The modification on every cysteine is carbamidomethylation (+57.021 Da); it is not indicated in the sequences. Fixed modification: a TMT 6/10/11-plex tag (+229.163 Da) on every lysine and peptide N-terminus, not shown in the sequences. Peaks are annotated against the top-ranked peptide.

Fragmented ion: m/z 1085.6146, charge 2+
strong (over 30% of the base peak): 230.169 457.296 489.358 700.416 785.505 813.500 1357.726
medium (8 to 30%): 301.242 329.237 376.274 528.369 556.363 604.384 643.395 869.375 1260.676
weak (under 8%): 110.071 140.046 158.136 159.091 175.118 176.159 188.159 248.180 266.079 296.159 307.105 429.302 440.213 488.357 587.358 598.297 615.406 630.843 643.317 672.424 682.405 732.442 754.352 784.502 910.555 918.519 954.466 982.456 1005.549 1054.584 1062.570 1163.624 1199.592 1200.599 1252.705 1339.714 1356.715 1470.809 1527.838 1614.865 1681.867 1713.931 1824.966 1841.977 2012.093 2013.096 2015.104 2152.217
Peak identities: y1 +K = 376.274, y2 +L = 489.358, y3 +D = 604.384, y4 +Q = 732.442, y5 +W = 918.519, y6 +S = 1005.549, y7 +G = 1062.570, y8 +T = 1163.624, y9 +P = 1260.676, y9²⁺ = 630.843, y10 +P = 1357.726, y11 +L = 1470.809, y12 +G = 1527.838, y13 +S = 1614.865, y14 +V = 1713.931, y15 +Q = 1841.977, b1 +V = 329.237, b2 +Q = 457.296, b3 +V = 556.363, b4 +S = 643.395, b5 +G = 700.416, b6 +L = 813.500, b7 +P = 910.555, b11 = 1252.705, b14 +WQD = 1681.867, y3-NH3 = 587.358, y10-H2O = 1339.714, y15-NH3 = 1824.966, b5-H2O = 682.405, a1 = 301.242, a2 = 429.302, a3 = 528.369, a5 = 672.424, a6 = 785.505, internal PPT = 296.159, internal PPTGS = 440.213, imm W = 159.091, tag ion = 230.169
Best candidate: VQVSGLPPTGSWQDLK (confidence 99%)
Precursor error: -2.4 ppm
Bond coverage: 15 of 15
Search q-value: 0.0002
Precursor neutral mass: 2169.215 Da
Stretches of unproven order: none

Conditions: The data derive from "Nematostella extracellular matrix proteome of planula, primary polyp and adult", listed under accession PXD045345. Derived from Nematostella vectensis. Conditions of this sample: material: decellularized mesoglea (extracellular matrix). For digestion, trypsin was used. Source instrument: Q Exactive.